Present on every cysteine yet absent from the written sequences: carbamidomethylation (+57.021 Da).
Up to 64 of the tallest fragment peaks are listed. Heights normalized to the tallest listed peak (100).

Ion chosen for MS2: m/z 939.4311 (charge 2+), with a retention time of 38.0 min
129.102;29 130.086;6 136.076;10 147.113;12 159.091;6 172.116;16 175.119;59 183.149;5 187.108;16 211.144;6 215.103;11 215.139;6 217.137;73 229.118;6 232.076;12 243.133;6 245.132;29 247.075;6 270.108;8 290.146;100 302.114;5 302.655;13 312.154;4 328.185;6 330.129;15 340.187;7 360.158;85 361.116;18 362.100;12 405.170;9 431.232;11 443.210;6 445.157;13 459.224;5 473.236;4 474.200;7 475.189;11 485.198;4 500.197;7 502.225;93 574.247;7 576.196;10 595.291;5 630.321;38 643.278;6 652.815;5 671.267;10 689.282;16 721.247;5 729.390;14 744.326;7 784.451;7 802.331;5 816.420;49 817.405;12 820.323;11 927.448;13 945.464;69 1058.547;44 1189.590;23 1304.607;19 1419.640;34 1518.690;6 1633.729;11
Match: MLDVDDMIESVKPDDR
Match probability: 0.99
Elemental formula: C77H128N20O30S2
Calculated mass: 1876.8547 Da
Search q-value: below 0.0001
Protein's organism: Echinococcus multilocularis
Measured neutral mass: 1876.848 Da
Peak identities:
y2+ 290.146
y4+ 502.225
b3+ 360.158
a2+ 217.137
y8+ 945.464
y1+ 175.119
y7+ 816.420
y9+ 1058.547
y5+ 630.321
y12+ 1419.640
b2+ 245.132
y10+ 1189.590
y11+ 1304.607
int(SV) 187.108
b6+ 689.282
int(DVD) 330.129
y6+ 729.390
y8-H2O+ 927.448
int(DVDD) 445.157
int(DDM) 362.100
a4+ 431.232
y14+ 1633.729
int(DDMI) 475.189
b7+ 820.323
int(DV) 215.103
b6-H2O+ 671.267
y3+ 405.170
b5+ 574.247
int(LD) 229.118
int(IE) 243.133
int(LDV) 328.185
int(DM) 247.075
y13+ 1518.690
int(LDVD) 443.210
int(IE-CO) 215.139
b4+ 459.224
y11++ 652.815
y10++ 595.291
y4-NH3+ 485.198
y8++ 473.236

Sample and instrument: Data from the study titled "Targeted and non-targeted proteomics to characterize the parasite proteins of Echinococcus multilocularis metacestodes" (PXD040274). The sample derives from Echinococcus multilocularis. Recorded for this sample: material: metacestode vesicle tissue; method: nanoLC C18, Q Exactive, data-dependent label-free. The protein sample was treated with trypsin for digestion. Fragmentation technique: HCD.